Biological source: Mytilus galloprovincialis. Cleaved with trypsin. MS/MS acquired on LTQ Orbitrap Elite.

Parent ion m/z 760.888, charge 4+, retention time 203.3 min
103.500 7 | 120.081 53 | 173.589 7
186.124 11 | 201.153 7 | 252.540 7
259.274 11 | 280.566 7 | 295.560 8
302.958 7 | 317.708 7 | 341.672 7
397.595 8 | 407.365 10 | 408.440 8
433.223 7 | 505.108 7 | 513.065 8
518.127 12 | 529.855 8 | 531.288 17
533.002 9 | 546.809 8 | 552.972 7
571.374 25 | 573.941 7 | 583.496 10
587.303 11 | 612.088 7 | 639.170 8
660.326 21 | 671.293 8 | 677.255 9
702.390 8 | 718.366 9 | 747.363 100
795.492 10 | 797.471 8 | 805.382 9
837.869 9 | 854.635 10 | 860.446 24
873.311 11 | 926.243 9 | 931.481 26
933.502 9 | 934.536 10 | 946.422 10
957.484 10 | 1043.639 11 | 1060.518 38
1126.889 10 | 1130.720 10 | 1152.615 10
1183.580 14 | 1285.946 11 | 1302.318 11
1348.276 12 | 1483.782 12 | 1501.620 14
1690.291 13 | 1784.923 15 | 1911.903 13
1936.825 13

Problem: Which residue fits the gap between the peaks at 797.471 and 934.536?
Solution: Gap 137.065: histidine (H), residue mass 137.059.

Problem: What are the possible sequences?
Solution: {"NVK[TMT6plex]PEHYLYTMDFLEAISEELNR": 0.99}

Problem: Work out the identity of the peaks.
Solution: 120.081 (F immonium) | 186.124 (a2) | 531.288 (y4) | 571.374 (b3) | 587.303 (y10^2) | 660.326 (y5) | 718.366 (y12^2) | 747.363 (y6) | 797.471 (b5) | 860.446 (y7) | 931.481 (y8) | 934.536 (b6) | 1060.518 (y9)

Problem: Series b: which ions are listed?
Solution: b3, b5 and b6.

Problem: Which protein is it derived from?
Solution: Isocitrate dehydrogenase [NADP] (I1VYX5), residues 422 to 444; it is shared, with other genes numbering 2.

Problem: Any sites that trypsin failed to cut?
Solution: Missed cleavages: none.